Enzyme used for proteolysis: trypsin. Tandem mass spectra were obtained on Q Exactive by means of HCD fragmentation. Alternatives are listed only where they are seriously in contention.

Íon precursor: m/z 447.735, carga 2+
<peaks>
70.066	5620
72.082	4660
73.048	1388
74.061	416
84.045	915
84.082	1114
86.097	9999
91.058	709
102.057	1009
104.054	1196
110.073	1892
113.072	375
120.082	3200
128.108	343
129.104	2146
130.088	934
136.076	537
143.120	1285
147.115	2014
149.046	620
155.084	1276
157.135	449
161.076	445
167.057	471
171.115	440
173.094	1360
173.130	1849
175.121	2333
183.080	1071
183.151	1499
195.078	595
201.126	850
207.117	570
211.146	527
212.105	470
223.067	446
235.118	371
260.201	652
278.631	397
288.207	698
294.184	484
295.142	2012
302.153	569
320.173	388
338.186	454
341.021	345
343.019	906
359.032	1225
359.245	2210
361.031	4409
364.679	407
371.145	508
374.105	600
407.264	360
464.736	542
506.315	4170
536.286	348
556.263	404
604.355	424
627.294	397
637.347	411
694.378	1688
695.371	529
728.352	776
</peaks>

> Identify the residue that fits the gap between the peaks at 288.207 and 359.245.
The gap comes to 71.038. The residue that fits is alanine (A), residue mass 71.037.

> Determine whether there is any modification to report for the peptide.
Negative.

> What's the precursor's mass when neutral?
Taking the proton mass 1.00728 off the m/z and then multiplying by 2 gives 893.455 Da.

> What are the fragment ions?
175.12 -> y1+ +R; 288.21 -> y2+ +I; 359.25 -> y3+ +A; 506.32 -> y4+ +F; 694.38 -> y6+ +GM; 183.08 -> b2-H2O+; 371.15 -> b4-H2O+; 102.06 -> a1+; 173.09 -> a2+; 84.05 -> imm E-H2O; 86.10 -> imm L/I; 104.05 -> imm M; 120.08 -> imm F

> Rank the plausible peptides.
EAGMFAIR, 99%

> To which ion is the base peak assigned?
m/z 86.097 corresponds to imm L/I, i.e. the immonium ion of leucine or isoleucine.

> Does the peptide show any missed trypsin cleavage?
None present.

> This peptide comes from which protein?
26S proteasome regulatory subunit 10B (PSMC6, P62333), residues 349 to 356; it is shared, with other genes numbering 1.

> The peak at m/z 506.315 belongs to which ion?
The peak at m/z 506.315 is assigned to y4+, which represents the last 4 residues (FAIR), charge 1+.